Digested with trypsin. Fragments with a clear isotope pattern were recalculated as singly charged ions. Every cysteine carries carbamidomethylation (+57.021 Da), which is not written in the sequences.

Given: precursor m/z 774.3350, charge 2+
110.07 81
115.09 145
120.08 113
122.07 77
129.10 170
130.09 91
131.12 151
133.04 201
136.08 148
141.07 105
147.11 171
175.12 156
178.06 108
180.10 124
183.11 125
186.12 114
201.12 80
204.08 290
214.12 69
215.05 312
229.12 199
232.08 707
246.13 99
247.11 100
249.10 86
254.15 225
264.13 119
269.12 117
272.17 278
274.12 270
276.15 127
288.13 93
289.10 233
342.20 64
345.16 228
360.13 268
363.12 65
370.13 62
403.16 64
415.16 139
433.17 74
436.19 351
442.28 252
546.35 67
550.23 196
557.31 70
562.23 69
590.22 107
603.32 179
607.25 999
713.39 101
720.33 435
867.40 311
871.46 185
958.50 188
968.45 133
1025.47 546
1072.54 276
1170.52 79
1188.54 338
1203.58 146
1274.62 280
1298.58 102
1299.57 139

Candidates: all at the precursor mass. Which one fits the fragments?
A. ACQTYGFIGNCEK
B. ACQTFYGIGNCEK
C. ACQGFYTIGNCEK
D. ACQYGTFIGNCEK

Pick D, ACQYGTFIGNCEK. Ion types: b and y; matched: 10 for A, 9 for B, 9 for C and 12 for D.

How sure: very high
Annotated peaks: 607.25 is y5 | 232.08 is b2 | 1025.47 is y9 | 720.33 is y6 | 436.19 is y3 | 1188.54 is y10 | 867.40 is y7 | 204.08 is a2 | 360.13 is b3 | 289.10 is internal CQ | 133.04 is immonium C(cam) | 550.23 is y4 | 147.11 is y1 | 129.10 is y1-H2O | 136.08 is immonium Y | 1299.57 is y11-NH3 | 968.45 is y8 | 276.15 is y2 | 120.08 is immonium F | 590.22 is y5-NH3 | 1298.58 is y11-H2O | 130.09 is y1-NH3 | 1170.52 is y10-H2O